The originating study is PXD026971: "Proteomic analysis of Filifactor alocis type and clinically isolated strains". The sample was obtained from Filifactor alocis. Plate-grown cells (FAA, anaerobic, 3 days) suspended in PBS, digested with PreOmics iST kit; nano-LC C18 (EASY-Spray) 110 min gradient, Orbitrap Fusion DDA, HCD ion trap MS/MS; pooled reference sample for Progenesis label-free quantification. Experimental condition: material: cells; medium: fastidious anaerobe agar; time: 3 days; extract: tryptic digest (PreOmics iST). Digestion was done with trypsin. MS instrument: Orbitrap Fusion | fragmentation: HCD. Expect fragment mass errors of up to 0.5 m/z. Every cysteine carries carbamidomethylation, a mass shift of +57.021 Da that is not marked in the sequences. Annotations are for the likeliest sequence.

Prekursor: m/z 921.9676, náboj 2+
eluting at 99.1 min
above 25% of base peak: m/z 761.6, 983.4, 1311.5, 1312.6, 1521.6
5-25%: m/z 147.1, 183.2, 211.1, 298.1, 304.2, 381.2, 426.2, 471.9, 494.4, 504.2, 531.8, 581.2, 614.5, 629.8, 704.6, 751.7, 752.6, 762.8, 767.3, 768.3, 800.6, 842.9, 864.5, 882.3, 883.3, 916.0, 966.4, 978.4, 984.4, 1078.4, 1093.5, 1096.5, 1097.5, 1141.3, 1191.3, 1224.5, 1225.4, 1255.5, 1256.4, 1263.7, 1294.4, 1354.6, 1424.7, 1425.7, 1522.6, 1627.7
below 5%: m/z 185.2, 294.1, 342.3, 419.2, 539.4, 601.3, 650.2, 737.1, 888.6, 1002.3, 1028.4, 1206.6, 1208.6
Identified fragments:
  147.1 y1
  304.2 b3-H2O
  381.2 y3
  419.2 b4
  494.4 y4
  504.2 a5
  581.2 y5
  601.3 b6-H2O
  752.6 y13-H2O++
  761.6 y13++
  767.3 y6
  768.3 y6 iso1
  842.9 y14++
  882.3 y7
  883.3 y7 iso1
  966.4 y8-NH3
  983.4 y8
  984.4 y8 iso1
  1078.4 y9-H2O
  1096.5 y9
  1097.5 y9 iso1
  1206.6 y10-H2O
  1224.5 y10
  1225.4 y10 iso1
  1311.5 y11
  1312.6 y11 iso1
  1424.7 y12
  1425.7 y12 iso1
  1521.6 y13
  1522.6 y13 iso1
Proposed sequence: GTYPLSQLTDWSISFK
P(correct): 99%
PTMs: none
Backbone bonds with an ion: 13 of 15
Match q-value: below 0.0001
Organism: Filifactor alocis